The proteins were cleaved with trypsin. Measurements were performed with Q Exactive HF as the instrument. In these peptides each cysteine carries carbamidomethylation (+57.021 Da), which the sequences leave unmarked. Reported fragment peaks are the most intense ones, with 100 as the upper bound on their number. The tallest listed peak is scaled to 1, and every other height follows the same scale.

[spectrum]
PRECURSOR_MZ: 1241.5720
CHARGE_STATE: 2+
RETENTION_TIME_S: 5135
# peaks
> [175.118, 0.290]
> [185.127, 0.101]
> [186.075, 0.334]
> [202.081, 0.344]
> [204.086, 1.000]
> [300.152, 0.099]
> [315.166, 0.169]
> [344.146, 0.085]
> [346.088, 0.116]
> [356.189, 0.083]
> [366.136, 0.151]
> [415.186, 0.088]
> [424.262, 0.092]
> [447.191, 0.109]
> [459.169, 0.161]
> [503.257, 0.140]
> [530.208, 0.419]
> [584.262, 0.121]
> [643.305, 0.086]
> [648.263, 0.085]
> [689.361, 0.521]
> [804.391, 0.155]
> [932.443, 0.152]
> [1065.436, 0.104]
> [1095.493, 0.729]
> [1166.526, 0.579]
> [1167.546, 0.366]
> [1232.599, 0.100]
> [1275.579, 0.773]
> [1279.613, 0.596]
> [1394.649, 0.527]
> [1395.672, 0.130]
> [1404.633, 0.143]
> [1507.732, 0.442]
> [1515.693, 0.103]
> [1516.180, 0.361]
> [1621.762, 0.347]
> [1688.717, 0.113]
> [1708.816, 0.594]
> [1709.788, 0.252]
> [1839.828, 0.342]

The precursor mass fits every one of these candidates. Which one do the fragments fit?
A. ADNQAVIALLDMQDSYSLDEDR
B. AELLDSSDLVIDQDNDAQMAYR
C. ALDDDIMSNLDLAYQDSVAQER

Option C. Ion matches (b and y): 1 for A, 1 for B and 18 for C.

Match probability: 99%
Identified fragments:
m/z 175.118: y1
m/z 185.127: b2
m/z 202.081: internal SN
m/z 300.152: b3
m/z 315.166: internal SNL
m/z 344.146: internal LDD
m/z 346.088: internal DDD
m/z 415.186: b4
m/z 447.191: internal DIMS
m/z 459.169: internal LDDD
m/z 503.257: y4
m/z 530.208: b5
m/z 643.305: b6
m/z 689.361: y6
m/z 804.391: y7
m/z 932.443: y8
m/z 1095.493: y9
m/z 1166.526: y10
m/z 1279.613: y11
m/z 1394.649: y12
m/z 1507.732: y13
m/z 1621.762: y14
m/z 1708.816: y15
m/z 1839.828: y16